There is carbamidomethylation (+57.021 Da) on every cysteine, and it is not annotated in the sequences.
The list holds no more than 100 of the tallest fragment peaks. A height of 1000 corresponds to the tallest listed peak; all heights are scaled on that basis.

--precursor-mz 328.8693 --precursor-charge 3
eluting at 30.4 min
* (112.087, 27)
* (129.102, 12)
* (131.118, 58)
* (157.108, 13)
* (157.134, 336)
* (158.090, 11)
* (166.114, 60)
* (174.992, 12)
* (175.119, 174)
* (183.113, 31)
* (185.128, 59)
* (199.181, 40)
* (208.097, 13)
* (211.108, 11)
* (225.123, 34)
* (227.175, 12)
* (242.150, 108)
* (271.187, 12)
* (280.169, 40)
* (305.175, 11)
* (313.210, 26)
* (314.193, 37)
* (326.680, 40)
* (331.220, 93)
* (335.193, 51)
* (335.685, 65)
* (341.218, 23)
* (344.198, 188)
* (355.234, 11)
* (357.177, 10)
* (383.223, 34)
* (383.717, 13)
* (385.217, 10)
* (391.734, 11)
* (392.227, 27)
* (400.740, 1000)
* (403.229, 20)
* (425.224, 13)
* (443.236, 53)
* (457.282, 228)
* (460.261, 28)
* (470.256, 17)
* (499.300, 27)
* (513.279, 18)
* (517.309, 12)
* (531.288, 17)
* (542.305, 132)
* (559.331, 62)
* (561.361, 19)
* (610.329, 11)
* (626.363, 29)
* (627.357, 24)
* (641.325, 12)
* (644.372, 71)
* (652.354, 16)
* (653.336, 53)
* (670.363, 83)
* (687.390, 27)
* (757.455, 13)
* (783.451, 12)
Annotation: 175.119 is y1+ +R, 331.220 is y2+ +R, 166.114 is y2++, 460.261 is y3+ +E, 559.331 is y4+ +V, 280.169 is y4++, 687.390 is y5+ +Q, 344.198 is y5++, 400.740 is y6++ +L, 457.282 is y7++ +L, 185.128 is b2+ +AL, 157.108 is y1-H2O+, 158.090 is y1-NH3+, 313.210 is y2-H2O+, 314.193 is y2-NH3+, 443.236 is y3-NH3+, 542.305 is y4-NH3+, 670.363 is y5-NH3+, 335.193 is y5-H2O++, 335.685 is y5-NH3++, 783.451 is y6-NH3+, 391.734 is y6-H2O++, 392.227 is y6-NH3++, 157.134 is a2+, 199.181 is internal-LL-CO, 227.175 is internal-LL, 242.150 is internal-LQ, 341.218 is internal-LQV, 355.234 is internal-LLQ, 357.177 is internal-QVE, 385.217 is internal-VER, 513.279 is internal-QVER, 112.087 is immonium R-NH3
Leading candidate: ALLQVERR
Probability correct: 0.99
Modified residues: none
Monoisotopic mass: 983.5876 Da
Matched intensity: 83%
Protein: Testis-specific Y-encoded-like protein 6 (TSPYL6, Q8N831)
Residues: 222-229
Taxon: Homo sapiens
Precursor neutral mass: 983.586 Da

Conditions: Sample source (organism): Homo sapiens. Protein cleavage by trypsin. These are HCD spectra.